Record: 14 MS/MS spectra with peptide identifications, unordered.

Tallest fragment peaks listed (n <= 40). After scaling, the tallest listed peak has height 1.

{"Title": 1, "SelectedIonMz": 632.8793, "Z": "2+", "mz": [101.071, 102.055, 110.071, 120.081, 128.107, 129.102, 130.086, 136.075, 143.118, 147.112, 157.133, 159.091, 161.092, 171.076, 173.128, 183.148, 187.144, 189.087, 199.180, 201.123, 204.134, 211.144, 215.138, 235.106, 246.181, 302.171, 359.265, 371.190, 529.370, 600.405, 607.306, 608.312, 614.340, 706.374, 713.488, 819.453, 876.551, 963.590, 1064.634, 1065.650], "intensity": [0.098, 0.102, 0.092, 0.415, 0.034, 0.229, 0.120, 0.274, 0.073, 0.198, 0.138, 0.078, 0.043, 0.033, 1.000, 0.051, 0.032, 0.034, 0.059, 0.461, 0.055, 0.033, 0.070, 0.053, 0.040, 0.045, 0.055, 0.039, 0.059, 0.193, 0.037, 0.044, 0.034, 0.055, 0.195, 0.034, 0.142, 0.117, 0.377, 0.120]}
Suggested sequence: TVTSYIAAVLVK, 99%
Chemical formula: C59H101N13O17; Intensity explained: 68%; Bonds covered: 9 of 11; Measured neutral mass: 1263.744 Da
Peak assignments: {"129.102": "y_1-H2O", "130.086": "y_1-NH3", "136.075": "Y immonium", "147.112": "y_1", "161.092": "int TS-CO", "171.076": "int TS-H2O", "173.128": "a_2", "189.087": "int TS", "201.123": "b_2", "246.181": "y_2", "302.171": "b_3", "359.265": "y_3", "371.190": "b_4-H2O", "529.370": "y_5", "600.405": "y_6", "713.488": "y_7", "876.551": "y_8", "963.590": "y_9", "1064.634": "y_10"}

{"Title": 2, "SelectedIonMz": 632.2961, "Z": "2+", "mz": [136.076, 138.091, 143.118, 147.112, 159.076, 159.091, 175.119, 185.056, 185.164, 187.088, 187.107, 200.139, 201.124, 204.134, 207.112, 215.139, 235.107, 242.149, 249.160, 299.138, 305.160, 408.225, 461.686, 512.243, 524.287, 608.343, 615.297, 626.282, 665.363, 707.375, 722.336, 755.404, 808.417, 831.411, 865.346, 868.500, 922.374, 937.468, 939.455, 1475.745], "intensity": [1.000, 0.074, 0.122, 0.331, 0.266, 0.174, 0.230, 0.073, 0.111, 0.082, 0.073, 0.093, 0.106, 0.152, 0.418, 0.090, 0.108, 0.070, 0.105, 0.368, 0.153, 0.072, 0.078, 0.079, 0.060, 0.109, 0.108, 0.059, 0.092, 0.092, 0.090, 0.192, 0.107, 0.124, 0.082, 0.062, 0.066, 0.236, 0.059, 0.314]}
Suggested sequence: YYETDAINFK, 98%
Chemical formula: C59H82N12O19; Intensity explained: 35%; Bonds covered: 5 of 9; Measured neutral mass: 1262.578 Da
Peak assignments: {"136.076": "Y immonium", "147.112": "y_1", "299.138": "a_2", "408.225": "y_3", "707.375": "y_6", "808.417": "y_7", "937.468": "y_8"}

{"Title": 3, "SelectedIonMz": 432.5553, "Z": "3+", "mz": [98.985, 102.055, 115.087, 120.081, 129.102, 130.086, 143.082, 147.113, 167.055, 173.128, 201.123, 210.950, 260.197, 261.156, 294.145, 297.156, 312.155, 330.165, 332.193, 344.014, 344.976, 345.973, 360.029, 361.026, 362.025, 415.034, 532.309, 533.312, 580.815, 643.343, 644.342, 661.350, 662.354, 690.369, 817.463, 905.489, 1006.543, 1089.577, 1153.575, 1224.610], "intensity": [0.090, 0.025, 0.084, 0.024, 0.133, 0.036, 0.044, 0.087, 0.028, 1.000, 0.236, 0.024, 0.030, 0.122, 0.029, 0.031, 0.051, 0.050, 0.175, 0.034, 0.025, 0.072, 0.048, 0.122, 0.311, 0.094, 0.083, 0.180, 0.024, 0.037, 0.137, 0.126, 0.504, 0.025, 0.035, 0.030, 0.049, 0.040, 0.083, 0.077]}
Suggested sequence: AAM[+15.9949]TSKDDSILK, 90%
Chemical formula: C53H94N14O21S; Intensity explained: 16%; Bonds covered: 7 of 11; Measured neutral mass: 1294.644 Da
Peak assignments: {"115.087": "a_2", "129.102": "y_1-H2O", "130.086": "y_1-NH3", "143.082": "b_2", "147.113": "y_1", "260.197": "y_2", "690.369": "y_6", "905.489": "y_8", "1006.543": "y_9", "1089.577": "y_10-CH4SO", "1153.575": "y_10", "1224.610": "y_11"}

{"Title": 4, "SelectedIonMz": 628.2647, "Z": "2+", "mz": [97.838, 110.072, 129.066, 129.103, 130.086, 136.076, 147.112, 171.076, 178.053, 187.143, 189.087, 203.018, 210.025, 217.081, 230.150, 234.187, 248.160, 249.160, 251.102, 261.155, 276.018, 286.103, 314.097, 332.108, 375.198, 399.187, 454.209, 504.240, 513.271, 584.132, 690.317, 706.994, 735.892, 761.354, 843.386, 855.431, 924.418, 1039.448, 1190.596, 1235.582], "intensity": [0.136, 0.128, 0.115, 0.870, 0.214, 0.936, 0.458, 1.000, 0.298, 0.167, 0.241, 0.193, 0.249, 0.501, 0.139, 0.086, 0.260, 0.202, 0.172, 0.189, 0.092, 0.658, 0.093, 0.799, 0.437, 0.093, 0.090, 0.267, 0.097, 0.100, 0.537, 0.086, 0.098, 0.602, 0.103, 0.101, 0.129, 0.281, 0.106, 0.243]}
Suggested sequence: TDDYAWENNK, 99%
Chemical formula: C54H74N14O21; Intensity explained: 57%; Bonds covered: 8 of 9; Measured neutral mass: 1254.515 Da
Peak assignments: {"129.103": "y_1-H2O", "130.086": "y_1-NH3", "136.076": "Y immonium", "147.112": "y_1", "189.087": "a_2", "217.081": "b_2", "261.155": "y_2", "314.097": "b_3-H2O", "332.108": "b_3", "375.198": "y_3", "504.240": "y_4", "690.317": "y_5", "761.354": "y_6", "924.418": "y_7", "1039.448": "y_8"}

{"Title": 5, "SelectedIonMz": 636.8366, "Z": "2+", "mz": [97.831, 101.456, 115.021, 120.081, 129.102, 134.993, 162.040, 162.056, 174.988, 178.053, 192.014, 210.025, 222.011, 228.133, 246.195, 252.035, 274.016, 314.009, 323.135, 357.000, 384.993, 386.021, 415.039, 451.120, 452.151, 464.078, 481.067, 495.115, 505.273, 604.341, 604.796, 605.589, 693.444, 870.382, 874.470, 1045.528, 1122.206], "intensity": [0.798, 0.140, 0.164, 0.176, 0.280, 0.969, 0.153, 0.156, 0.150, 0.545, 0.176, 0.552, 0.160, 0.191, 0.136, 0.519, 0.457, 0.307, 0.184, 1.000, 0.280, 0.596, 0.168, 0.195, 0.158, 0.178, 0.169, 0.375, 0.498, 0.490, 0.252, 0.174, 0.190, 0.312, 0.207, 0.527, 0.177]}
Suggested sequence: INGNGNVVTQTR, 90%
Chemical formula: C51H89N19O19; Intensity explained: 16%; Bonds covered: 4 of 11; Measured neutral mass: 1271.659 Da
Peak assignments: {"228.133": "b_2", "505.273": "y_4", "604.341": "y_5", "874.470": "y_8", "1045.528": "y_10"}

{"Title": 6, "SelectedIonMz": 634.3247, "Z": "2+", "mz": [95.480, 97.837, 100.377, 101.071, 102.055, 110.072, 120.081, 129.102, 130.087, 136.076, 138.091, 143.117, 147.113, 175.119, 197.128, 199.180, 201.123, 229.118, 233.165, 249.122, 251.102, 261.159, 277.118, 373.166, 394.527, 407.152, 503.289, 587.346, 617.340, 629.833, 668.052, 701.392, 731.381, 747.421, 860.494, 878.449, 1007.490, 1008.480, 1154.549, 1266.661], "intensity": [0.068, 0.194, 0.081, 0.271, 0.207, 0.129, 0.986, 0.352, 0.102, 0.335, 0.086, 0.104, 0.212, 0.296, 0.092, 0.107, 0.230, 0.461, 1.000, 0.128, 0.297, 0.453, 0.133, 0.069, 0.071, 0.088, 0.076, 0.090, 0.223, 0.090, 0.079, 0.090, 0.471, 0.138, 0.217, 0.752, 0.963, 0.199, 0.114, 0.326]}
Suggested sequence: LFEFNNSQIR, 99%
Chemical formula: C57H86N16O17; Intensity explained: 59%; Bonds covered: 7 of 9; Measured neutral mass: 1266.635 Da
Peak assignments: {"101.071": "Q immonium", "102.055": "E immonium", "120.081": "F immonium", "175.119": "y_1", "233.165": "a_2", "249.122": "int FE-CO", "261.159": "b_2", "277.118": "int FE", "503.289": "y_4", "617.340": "y_5", "731.381": "y_6", "878.449": "y_7", "1007.490": "y_8", "1154.549": "y_9"}

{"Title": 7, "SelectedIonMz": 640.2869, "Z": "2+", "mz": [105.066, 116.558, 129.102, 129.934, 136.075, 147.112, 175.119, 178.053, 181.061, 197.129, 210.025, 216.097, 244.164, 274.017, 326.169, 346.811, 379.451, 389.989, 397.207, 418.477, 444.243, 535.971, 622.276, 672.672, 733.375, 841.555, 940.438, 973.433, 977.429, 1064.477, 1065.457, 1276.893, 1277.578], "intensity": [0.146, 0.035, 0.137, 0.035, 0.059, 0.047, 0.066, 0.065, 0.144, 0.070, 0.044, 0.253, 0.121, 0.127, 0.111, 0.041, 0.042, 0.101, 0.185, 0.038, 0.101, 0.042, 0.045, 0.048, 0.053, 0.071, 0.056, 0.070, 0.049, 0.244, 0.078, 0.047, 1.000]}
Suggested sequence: SQSEDLGDDSVK, 90%
Chemical formula: C50H82N14O25; Intensity explained: 21%; Bonds covered: 4 of 11; Measured neutral mass: 1278.559 Da
Peak assignments: {"129.102": "y_1-H2O", "147.112": "y_1", "216.097": "b_2", "733.375": "y_7", "977.429": "y_9", "1064.477": "y_10"}

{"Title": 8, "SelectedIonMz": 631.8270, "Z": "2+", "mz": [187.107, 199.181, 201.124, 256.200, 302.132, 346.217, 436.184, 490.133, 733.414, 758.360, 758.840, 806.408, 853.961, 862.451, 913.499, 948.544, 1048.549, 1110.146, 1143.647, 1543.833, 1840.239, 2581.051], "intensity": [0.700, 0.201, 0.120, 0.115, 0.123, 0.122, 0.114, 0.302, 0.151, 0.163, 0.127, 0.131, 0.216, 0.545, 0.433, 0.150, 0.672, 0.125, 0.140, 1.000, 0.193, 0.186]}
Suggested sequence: DVSVEDIVSTAK, 90%
Chemical formula: C53H91N13O22; Intensity explained: 41%; Bonds covered: 5 of 11; Measured neutral mass: 1261.639 Da
Peak assignments: {"187.107": "a_2", "201.124": "y_2-NH3", "302.132": "b_3", "733.414": "y_7", "758.360": "b_7", "862.451": "y_8", "1048.549": "y_10"}

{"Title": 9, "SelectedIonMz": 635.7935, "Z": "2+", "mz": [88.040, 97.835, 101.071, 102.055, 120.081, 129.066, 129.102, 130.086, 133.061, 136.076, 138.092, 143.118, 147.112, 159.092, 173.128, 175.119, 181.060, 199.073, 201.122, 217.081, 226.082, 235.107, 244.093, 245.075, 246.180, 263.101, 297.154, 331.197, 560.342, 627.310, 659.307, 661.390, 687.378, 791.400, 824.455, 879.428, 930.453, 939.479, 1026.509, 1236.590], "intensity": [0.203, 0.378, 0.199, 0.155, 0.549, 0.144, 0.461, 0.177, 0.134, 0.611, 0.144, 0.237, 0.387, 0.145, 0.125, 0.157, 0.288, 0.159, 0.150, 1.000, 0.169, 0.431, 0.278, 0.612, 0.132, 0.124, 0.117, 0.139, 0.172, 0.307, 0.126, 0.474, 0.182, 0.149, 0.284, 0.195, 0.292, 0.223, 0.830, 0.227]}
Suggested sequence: DESDYTNSIVK, 99%
Chemical formula: C53H83N13O23; Intensity explained: 54%; Bonds covered: 7 of 10; Measured neutral mass: 1269.572 Da
Peak assignments: {"88.040": "a_1", "102.055": "E immonium", "129.102": "y_1-H2O", "130.086": "y_1-NH3", "136.076": "Y immonium", "147.112": "y_1", "173.128": "int SI-CO", "201.122": "int SI", "217.081": "a_2", "245.075": "b_2", "246.180": "y_2", "331.197": "y_6++", "560.342": "y_5", "661.390": "y_6", "824.455": "y_7", "939.479": "y_8", "1026.509": "y_9"}

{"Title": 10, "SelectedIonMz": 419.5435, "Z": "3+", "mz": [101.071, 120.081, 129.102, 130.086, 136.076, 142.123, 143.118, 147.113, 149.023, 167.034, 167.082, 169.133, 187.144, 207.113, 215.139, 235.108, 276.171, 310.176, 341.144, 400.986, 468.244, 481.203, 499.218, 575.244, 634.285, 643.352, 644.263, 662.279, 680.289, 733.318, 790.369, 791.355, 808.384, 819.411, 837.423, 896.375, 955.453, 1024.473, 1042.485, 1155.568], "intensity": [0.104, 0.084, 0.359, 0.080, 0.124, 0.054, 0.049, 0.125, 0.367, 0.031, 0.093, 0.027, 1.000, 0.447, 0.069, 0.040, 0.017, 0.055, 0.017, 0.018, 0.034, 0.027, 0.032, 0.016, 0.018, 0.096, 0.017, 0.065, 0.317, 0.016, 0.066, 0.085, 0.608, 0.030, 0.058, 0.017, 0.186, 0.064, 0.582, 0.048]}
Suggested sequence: TVTFNRC[+45.9877]EIK, 90%
Measured neutral mass: 1255.609 Da
Peak assignments: {"120.081": "F immonium", "129.102": "y_1-H2O", "130.086": "y_1-NH3", "147.113": "y_1", "499.218": "b_8++", "790.369": "y_6-H2O", "791.355": "y_6-NH3", "808.384": "y_6", "955.453": "y_7", "1155.568": "y_9"}

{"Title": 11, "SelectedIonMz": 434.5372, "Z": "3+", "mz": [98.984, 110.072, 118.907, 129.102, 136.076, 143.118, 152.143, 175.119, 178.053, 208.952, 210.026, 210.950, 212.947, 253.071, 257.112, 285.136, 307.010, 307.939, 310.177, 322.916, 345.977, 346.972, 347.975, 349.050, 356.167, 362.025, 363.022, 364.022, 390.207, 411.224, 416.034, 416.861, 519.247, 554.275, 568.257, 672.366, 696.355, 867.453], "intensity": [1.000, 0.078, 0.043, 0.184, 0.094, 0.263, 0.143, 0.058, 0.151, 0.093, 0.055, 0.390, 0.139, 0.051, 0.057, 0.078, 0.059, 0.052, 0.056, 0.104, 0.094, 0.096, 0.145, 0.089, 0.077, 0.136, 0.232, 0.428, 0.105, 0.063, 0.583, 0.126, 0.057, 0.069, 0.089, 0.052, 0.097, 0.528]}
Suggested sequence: HFAANNQETNR, 90%
Chemical formula: C53H80N20O19; Intensity explained: 7%; Bonds covered: 5 of 10; Measured neutral mass: 1300.590 Da
Peak assignments: {"110.072": "H immonium", "175.119": "y_1", "285.136": "b_2", "356.167": "b_3", "390.207": "y_3", "519.247": "y_4"}

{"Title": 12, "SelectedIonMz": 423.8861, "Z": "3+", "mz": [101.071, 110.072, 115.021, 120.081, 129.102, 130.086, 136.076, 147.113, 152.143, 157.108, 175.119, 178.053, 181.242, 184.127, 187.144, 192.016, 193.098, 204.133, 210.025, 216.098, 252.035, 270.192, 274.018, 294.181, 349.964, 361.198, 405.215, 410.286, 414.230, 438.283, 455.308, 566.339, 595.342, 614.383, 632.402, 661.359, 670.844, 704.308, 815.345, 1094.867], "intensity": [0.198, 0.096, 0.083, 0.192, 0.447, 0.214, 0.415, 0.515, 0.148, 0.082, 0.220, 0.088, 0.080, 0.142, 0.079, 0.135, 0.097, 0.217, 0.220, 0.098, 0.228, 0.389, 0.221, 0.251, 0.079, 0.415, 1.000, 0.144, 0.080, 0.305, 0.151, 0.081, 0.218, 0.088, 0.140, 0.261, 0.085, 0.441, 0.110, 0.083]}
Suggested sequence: RIPAQGGNDWR, 99%
Chemical formula: C54H84N20O16; Intensity explained: 30%; Bonds covered: 6 of 10; Measured neutral mass: 1268.636 Da
Peak assignments: {"101.071": "Q immonium", "157.108": "y_1-H2O", "175.119": "y_1", "184.127": "b_3++", "270.192": "b_2", "361.198": "y_2", "410.286": "a_4", "438.283": "b_4", "566.339": "b_5", "704.308": "y_6", "815.345": "y_7-NH3"}

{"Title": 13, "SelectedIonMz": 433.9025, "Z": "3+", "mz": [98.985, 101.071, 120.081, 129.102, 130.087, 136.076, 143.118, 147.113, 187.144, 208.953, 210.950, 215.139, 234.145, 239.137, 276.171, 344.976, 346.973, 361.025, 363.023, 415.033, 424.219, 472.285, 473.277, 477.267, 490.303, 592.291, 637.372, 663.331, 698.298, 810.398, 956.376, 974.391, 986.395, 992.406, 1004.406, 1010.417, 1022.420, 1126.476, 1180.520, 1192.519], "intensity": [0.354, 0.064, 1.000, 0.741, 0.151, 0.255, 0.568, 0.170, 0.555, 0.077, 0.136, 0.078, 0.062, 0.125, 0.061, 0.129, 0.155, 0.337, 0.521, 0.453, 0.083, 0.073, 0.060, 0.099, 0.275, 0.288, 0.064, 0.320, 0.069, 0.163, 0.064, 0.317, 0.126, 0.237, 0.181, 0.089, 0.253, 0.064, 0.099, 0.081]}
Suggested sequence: KFTLFADDKSK, 99%
Chemical formula: C60H94N14O18; Intensity explained: 40%; Bonds covered: 7 of 10; Measured neutral mass: 1298.686 Da
Peak assignments: {"120.081": "F immonium", "129.102": "y_1-H2O", "130.087": "y_1-NH3", "147.113": "y_1", "234.145": "y_2", "239.137": "y_4++", "276.171": "b_2", "473.277": "b_4-NH3", "477.267": "y_4", "490.303": "b_4", "592.291": "y_5", "637.372": "b_5", "663.331": "y_6", "810.398": "y_7"}

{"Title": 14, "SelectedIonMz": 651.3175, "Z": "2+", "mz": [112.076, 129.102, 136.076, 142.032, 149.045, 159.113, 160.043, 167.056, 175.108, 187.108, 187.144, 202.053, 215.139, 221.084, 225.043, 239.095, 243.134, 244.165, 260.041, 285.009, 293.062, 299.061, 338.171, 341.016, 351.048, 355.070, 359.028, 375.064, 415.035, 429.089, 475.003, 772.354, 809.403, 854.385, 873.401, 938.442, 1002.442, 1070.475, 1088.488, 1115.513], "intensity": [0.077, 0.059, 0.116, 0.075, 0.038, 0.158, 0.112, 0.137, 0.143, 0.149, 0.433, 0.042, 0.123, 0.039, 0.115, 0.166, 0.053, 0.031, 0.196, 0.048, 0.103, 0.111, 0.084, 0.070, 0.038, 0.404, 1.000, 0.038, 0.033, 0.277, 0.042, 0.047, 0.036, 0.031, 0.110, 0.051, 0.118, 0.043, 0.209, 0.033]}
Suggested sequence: SVIETYDLM[+15.9949]SK, 90%
Chemical formula: C56H92N12O21S; Intensity explained: 16%; Bonds covered: 4 of 10; Measured neutral mass: 1300.620 Da
Peak assignments: {"129.102": "y_1-H2O", "136.076": "Y immonium", "159.113": "a_2", "187.108": "b_2", "772.354": "y_6", "809.403": "y_7-CH4SO", "873.401": "y_7", "938.442": "y_8-CH4SO", "1002.442": "y_8"}

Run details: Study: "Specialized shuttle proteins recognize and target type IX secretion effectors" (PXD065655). The sample originates from Flavobacterium johnsoniae. Cleaved with trypsin. Acquisition instrument: Q Exactive Plus. Where isotope peaks gave a fragment's charge, it was converted to its singly charged m/z.